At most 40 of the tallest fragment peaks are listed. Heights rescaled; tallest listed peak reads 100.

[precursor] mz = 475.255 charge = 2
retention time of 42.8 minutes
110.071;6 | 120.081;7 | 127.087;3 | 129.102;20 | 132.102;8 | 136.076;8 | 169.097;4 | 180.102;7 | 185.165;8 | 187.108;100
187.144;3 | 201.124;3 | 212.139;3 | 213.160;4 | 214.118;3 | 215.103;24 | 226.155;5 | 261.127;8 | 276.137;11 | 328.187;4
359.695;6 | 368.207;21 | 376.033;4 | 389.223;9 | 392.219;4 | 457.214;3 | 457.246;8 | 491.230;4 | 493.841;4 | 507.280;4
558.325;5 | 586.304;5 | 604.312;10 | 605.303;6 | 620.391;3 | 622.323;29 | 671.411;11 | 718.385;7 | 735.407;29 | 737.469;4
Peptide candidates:
1) DVIM(ox)KSQL (high, 90%)
Species: Homo sapiens; Neutral mass: 948.495 Da; Residues the ladder does not order: D1-V2, M4-Q7
Assigned peaks:
y1 132.102
y5 622.323
y6 735.407
y6²⁺ 368.207
b2 215.103
b3 328.187
y5-CH4SO 558.325
y5-H2O 604.312
y5-NH3 605.303
y6-CH4SO 671.411
y6-NH3 718.385
y6-NH3²⁺ 359.695
b4-H2O 457.214
a2 187.108
VI-CO internal 185.165
VI internal 213.160
IM(ox) internal 261.127
M(ox)K internal 276.137
IM(ox)K internal 389.223
M(ox)KSQ internal 491.230

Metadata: The origin of the sample is Homo sapiens. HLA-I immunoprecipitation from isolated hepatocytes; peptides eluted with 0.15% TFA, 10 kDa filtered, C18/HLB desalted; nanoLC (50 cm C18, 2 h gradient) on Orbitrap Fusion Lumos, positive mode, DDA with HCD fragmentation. Sample conditions: extract: HLA-I bound peptides (immunoprecipitation). No protease was added before measurement. Mass spectrometer: Orbitrap Fusion Lumos. Fragmentation method: HCD.